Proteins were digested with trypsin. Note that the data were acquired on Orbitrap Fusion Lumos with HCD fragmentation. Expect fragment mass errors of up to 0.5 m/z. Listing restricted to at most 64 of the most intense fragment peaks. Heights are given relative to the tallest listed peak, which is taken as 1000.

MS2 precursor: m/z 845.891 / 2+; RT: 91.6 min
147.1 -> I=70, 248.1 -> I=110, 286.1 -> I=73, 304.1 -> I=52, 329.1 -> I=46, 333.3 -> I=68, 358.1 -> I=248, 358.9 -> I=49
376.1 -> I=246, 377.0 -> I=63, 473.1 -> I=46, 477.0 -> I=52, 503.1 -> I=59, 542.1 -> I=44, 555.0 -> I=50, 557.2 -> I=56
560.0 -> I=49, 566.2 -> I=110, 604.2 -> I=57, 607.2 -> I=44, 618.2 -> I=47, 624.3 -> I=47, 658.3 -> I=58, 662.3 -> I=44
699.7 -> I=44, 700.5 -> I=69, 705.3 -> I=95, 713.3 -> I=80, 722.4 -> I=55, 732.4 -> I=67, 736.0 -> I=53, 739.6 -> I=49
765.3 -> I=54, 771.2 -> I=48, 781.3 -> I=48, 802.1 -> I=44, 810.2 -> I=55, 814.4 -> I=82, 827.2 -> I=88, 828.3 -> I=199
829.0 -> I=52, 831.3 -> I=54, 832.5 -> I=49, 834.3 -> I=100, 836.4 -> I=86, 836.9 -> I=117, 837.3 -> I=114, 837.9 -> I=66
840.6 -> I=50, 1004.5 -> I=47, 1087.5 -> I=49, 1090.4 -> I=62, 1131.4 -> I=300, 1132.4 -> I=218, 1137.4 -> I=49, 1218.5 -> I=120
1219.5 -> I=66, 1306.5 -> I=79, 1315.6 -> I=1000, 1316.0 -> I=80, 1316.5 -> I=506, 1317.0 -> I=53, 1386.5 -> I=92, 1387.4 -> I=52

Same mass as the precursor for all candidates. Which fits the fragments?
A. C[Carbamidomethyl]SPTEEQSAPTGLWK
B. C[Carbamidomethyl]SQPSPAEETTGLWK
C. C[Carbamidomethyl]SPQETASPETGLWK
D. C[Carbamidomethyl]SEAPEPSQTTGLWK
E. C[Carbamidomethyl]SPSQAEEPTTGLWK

B, namely C[Carbamidomethyl]SQPSPAEETTGLWK.

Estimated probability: 0.99
Labelled peaks:
| m/z | ion |
|---|---|
| 147.1 | y1+ |
| 248.1 | b2+ |
| 358.1 | b3-H2O+ |
| 376.1 | b3+ |
| 377.0 | b3+ isotope |
| 473.1 | b4+ |
| 503.1 | y4+ |
| 542.1 | b5-H2O+ |
| 566.2 | y10++ |
| 604.2 | y5+ |
| 658.3 | y12++ |
| 705.3 | y6+ |
| 722.4 | y13++ |
| 834.3 | y7+ |
| 836.9 | p-H2O++ |
| 1087.5 | b10+ |
| 1131.4 | y10+ |
| 1132.4 | y10+ isotope |
| 1218.5 | y11+ |
| 1219.5 | y11+ isotope |
| 1315.6 | y12+ |